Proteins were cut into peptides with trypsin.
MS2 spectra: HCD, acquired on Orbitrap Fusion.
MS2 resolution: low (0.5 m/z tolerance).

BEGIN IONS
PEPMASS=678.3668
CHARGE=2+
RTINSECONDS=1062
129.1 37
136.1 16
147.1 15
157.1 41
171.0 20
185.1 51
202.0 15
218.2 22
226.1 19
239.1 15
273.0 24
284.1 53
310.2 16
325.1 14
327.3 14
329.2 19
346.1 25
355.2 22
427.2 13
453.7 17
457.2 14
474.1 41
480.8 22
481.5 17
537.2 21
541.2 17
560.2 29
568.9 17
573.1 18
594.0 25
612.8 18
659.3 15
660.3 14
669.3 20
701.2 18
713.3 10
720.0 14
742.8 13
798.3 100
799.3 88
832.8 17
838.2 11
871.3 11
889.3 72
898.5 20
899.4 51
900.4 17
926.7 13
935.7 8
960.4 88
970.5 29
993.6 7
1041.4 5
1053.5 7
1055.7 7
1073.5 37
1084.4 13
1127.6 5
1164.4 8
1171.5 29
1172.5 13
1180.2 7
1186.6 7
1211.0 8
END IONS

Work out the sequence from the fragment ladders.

Charge 2+ and m/z 678.3668 put the neutral mass of the precursor at 1354.719 Da.

We read the y series from the C-terminus, starting from water plus a proton (19.018):
y1 147.1: +128.1 = K/Q
y2 218.2: +71.1 = A
y3 346.1: +127.9 = K/Q
y4 474.1: +128.0 = K/Q
y5 573.1: +99.0 = V
y6 701.2: +128.1 = K/Q
y7 798.3: +97.1 = P
y8 899.4: +101.1 = T
y9 970.5: +71.1 = A
y10 1084.4: +113.9 = N
y11 1171.5: +87.1 = S
From the end of the y ladder to the whole peptide (MH+): 184.2 = a gap, perhaps A + L/I, or P + S

b series | from N-terminus | start H+ (1.007):
b2 185.1: +184.1 = a gap, perhaps A + L/I, or P + S
b? 457.2: +272.1 = an unread stretch

These steps get as far as <184.1>SNATP(K/Q)V(K/Q)(K/Q)A(K/Q), leaving the gaps open.

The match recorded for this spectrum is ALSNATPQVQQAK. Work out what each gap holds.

184.1: AL, 184.121 by calculation
Peptide mass: 1354.720 Da (calculated).

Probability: 99%
Ions assigned: y1-H2O+ = 129.1, y1+ = 147.1, a2+ = 157.1, b2+ = 185.1, y2+ = 218.2, y3+ = 346.1, b5+ = 457.2, y4+ = 474.1, b6-NH3+ = 541.2, y5+ = 573.1, precursor-H2O++ = 669.3, y6+ = 701.2, y7+ = 798.3, y8+ = 899.4, y8+ isotope = 900.4, y9+ = 970.5, b10-NH3+ = 993.6, y10+ = 1084.4, y11+ = 1171.5, y11+ isotope = 1172.5